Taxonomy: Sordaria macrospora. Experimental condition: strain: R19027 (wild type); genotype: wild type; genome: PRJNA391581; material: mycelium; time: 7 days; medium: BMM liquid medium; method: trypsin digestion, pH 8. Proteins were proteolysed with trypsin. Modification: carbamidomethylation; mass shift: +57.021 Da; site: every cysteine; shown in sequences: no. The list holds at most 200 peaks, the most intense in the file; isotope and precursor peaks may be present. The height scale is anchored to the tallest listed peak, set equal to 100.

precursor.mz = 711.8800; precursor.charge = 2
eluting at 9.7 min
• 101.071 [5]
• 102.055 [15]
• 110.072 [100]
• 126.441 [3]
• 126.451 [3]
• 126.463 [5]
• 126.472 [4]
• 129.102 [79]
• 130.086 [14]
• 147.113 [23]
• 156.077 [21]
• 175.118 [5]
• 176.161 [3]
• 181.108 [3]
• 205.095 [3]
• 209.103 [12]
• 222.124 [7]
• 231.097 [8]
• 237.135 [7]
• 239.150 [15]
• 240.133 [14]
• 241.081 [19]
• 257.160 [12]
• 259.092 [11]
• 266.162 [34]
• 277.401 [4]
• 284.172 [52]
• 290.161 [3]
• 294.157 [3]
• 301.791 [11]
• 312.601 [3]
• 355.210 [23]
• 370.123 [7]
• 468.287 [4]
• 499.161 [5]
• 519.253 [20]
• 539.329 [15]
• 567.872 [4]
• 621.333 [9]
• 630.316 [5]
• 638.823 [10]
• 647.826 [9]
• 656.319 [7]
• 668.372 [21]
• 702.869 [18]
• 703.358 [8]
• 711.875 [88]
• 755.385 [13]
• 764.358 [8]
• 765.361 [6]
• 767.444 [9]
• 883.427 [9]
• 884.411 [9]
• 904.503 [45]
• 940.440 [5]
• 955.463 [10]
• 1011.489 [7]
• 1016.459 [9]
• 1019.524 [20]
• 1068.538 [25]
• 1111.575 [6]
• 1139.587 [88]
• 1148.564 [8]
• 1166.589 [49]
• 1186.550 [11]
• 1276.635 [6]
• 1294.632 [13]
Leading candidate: KQFDHVEALAHK - high, 99%
Modified residues: none
Calculated mass: 1421.7415 Da
Precursor error: +2.7 ppm
Matched intensity: 82%
Cleavages seen: 11 of 11
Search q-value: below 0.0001
Protein: Tetratricopeptide repeat protein 1 (SMACR_08103, A0A8S8ZQF8)
Explained peaks:
ion	m/z
y1	147.113
y2	284.172
y3	355.210
y4	468.287
y5	539.329
y6	668.372
y7	767.444
y8	904.503
y9	1019.524
y10	1166.589
y11	1294.632
y11 2+	647.826
b2	257.160
b4	519.253
b5	656.319
b6	755.385
b7	884.411
b8	955.463
b9	1068.538
b10	1139.587
b11	1276.635
b11 2+	638.823
y1-H2O	129.102
y1-NH3	130.086
y2-H2O	266.162
y10-H2O	1148.564
b2-H2O	239.150
b2-NH3	240.133
b11-NH3 2+	630.316
precursor-H2O 2+	702.869
precursor-NH3 2+	703.358
precursor 2+	711.875
int(AH-CO)	181.108
int(AH)	209.103
int(HV)	237.135
imm Q	101.071
imm E	102.055
imm H	110.072